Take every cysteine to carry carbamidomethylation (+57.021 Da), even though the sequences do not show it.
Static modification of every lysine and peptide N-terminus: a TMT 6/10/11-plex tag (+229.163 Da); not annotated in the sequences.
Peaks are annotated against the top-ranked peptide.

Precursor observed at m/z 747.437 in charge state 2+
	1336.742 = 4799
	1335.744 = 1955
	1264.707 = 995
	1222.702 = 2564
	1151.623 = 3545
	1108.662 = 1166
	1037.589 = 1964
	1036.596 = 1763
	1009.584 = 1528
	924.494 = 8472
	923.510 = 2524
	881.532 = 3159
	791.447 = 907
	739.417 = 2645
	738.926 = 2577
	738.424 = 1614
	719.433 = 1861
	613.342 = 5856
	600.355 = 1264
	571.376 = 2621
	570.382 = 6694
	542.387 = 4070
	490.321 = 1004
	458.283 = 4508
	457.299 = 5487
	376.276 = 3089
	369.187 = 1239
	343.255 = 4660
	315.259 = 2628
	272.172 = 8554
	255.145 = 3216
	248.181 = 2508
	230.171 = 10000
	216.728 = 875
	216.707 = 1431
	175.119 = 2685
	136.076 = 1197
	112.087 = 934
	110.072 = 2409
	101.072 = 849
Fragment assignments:
- intact tag, 230.171
- y2, 272.172
- y8, 924.494
- b3, 570.382
- y5, 613.342
- b2, 457.299
- b1, 343.255
- a3, 542.387
- y10, 1151.623
- y2-NH3, 255.145
- b6, 881.532
- y1, 175.119
- a1, 315.259
- precursor-NH3++, 738.926
- b9, 1222.702
- b7, 1009.584
- y3-NH3, 369.187
- b8, 1108.662
- immonium R-NH3, 112.087
- immonium Q, 101.072
Sequence: LNIPVN[Deamidated]QVNPR
Confidence: 98%
Mods: deamidation on N6
Monoisotopic mass: 1492.8565 Da
Bonds covered: 8 of 10
Source protein: Sodium/potassium-transporting ATPase subunit alpha-1 (Atp1a1, P06685)
Taxon: Rattus norvegicus
Residues whose order the peaks leave open: P4-N6

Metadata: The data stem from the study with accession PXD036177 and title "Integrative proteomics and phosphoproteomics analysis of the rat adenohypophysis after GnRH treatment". Taxonomy: Rattus norvegicus. Recorded for this sample: material: adenohypophysis; multiplexed conditions: negative control and GnRH (gonadorelin) treated. The peptides come from proteins digested with trypsin. Tandem mass spectra were obtained on Q Exactive HF by means of HCD fragmentation.